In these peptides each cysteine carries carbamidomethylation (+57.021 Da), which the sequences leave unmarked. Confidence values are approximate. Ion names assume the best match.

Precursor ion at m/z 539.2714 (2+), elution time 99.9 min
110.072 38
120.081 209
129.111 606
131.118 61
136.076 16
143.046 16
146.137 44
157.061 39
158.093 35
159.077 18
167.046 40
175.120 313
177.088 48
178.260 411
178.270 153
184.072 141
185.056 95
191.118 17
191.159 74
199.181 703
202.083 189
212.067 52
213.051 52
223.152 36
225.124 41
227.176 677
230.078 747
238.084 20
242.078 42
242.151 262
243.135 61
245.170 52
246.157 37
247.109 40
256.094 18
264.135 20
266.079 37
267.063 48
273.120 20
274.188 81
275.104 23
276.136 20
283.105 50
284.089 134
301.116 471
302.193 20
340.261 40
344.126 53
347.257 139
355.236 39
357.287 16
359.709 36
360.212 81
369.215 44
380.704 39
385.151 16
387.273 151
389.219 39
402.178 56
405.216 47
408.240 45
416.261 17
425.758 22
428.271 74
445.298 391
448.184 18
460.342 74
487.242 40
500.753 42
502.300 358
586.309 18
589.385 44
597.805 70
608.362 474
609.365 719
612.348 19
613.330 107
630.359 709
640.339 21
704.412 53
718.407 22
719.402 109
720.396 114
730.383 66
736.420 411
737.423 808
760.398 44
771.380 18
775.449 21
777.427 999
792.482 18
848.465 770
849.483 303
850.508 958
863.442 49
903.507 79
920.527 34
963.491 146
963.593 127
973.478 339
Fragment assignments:
- 175.120: y1 +R
- 274.188: y2 +V
- 387.273: y3 +L
- 502.300: y4 +D
- 630.359: y5 +Q
- 777.427: y6 +F
- 389.219: y6++
- 848.465: y7 +A
- 963.491: y8 +D
- 230.078: b2 +ND
- 301.116: b3 +A
- 448.184: b4 +F
- 158.093: y1-NH3
- 612.348: y5-H2O
- 613.330: y5-NH3
- 760.398: y6-NH3
- 380.704: y6-NH3++
- 212.067: b2-H2O
- 213.051: b2-NH3
- 283.105: b3-H2O
- 284.089: b3-NH3
- 202.083: a2
- 273.120: a3
- 120.081: imm F
Ranking: {"NDAFQDLVR": 0.99}
PTMs: none
Theoretical neutral mass: 1076.5251 Da
Share of listed intensity explained: 36%
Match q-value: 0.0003
Protein: Elongation factor Ts (tsf, Q2K8Y6)
Protein positions: 86-94
Taxon: Rhizobium etli
Neutral mass: 1076.528 Da

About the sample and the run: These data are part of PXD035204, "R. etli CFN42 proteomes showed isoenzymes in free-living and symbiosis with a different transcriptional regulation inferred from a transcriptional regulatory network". The origin of the sample is Rhizobium etli CFN 42. Conditions of this sample: strain: CFN42; material: bacteroids from root nodules; setting: symbiosis with Phaseolus vulgaris; time: 18 days post-inoculation. The digesting enzyme was trypsin. Tandem mass spectra were obtained on LTQ by means of HCD fragmentation.